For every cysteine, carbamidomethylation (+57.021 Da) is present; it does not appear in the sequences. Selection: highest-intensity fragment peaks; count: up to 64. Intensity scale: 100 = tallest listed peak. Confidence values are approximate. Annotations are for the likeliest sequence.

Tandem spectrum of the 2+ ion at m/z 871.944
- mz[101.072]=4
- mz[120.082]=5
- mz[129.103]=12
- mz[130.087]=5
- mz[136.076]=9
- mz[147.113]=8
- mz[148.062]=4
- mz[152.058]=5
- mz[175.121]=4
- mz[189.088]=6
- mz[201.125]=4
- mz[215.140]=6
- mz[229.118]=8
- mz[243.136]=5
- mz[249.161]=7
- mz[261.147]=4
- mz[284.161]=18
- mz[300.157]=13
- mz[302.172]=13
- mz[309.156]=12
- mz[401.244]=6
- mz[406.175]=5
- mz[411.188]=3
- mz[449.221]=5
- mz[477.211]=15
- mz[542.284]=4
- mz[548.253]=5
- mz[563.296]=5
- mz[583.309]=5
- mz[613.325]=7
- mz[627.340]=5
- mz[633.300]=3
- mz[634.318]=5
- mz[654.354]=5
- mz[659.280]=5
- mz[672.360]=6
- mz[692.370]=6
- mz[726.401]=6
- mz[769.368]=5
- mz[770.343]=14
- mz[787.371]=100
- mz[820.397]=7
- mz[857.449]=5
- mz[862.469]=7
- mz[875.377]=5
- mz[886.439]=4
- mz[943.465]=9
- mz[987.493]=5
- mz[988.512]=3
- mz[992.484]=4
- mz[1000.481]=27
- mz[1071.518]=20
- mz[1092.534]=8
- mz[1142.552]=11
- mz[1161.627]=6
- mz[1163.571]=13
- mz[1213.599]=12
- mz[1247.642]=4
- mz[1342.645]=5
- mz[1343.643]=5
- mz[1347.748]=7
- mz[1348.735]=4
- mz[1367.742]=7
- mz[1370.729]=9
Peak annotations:
mz,ion
147.11,y1+
633.30,y7+
787.37,y9+
886.44,y10+
943.47,y11+
1000.48,y12+
1071.52,y13+
1142.55,y14+
1213.60,y15+
1342.65,y16+
189.09,b2+
302.17,b3+
401.24,b4+
672.36,b7+
857.45,b10+
129.10,y1-H2O+
130.09,y1-NH3+
769.37,y9-H2O+
770.34,y9-NH3+
284.16,b3-H2O+
583.31,b6-H2O+
654.35,b7-H2O+
201.13,internal-SI
229.12,internal-VQ[+0.9840]
300.16,internal-VQ[+0.9840]A
1343.64,y16+ iso1
Best hit: TSIVQ[+0.9840]AAAGGVPGGGSNNGK - probable, 90%
Modifications: deamidation on Q5 | Formula: C71H119N23O28 | Theoretical neutral mass: 1741.8595 Da | Bonds covered: 12 of 19 | From protein: PDZ and LIM domain protein 7 (PDLIM7, Q9NR12) | Observed mass: 1741.873 Da

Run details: Taxon: Homo sapiens. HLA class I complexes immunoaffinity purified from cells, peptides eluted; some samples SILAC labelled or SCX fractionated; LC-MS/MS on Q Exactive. Recorded for this sample: material: cells; extract: HLA class I bound peptides (immunoprecipitation); fraction: SCX fraction 1. Precursor fragmentation: HCD.